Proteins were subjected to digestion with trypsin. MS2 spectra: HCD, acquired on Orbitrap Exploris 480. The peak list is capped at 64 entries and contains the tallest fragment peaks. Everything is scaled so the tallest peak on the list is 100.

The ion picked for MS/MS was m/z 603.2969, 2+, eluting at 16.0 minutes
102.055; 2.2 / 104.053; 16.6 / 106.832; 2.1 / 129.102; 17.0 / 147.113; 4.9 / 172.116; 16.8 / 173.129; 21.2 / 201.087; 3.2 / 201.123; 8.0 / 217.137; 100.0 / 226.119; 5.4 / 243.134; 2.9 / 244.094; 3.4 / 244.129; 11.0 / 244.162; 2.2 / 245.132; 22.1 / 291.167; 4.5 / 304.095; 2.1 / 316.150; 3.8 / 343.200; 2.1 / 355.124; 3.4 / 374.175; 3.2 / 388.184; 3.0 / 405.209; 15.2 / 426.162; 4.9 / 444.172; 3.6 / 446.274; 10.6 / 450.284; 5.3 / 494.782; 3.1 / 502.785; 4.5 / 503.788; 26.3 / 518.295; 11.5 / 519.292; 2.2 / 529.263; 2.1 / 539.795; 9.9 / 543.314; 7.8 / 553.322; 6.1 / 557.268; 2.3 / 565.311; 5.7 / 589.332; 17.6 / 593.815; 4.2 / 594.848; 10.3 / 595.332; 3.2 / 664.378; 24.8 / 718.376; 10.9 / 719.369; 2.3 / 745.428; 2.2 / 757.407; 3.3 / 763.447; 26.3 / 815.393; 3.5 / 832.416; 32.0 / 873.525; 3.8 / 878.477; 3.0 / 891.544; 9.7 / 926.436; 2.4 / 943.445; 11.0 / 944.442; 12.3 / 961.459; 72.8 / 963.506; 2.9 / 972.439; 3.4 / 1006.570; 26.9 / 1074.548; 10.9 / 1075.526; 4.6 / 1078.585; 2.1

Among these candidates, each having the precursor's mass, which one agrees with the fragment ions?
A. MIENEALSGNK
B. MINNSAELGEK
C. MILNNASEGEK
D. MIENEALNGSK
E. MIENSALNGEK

Best fit: D

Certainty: 99%
Peak annotations: 147.113 -> y1, 291.167 -> y3, 405.209 -> y4, 518.295 -> y5, 589.332 -> y6, 718.376 -> y7, 832.416 -> y8, 961.459 -> y9, 1074.548 -> y10, 245.132 -> b2, 374.175 -> b3, 972.439 -> b9, 129.102 -> y1-H2O, 388.184 -> y4-NH3, 815.393 -> y8-NH3, 943.445 -> y9-H2O, 944.442 -> y9-NH3, 529.263 -> y10-NH3 2+, 217.137 -> a2, 201.087 -> internal EA, 243.134 -> internal IE, 244.094 -> internal EN, 444.172 -> internal ENEA, 102.055 -> Imm-E, 104.053 -> Imm-M
Probable co-eluting peptide: TVDKVVDRFK/2 at m/z 603.85, with 201.123 -> b2, 316.150 -> b3, 450.284 -> y3, 543.314 -> b5, 565.311 -> y4, 664.378 -> y5, 757.407 -> b7, 763.447 -> y6, 891.544 -> y7, 1006.570 -> y8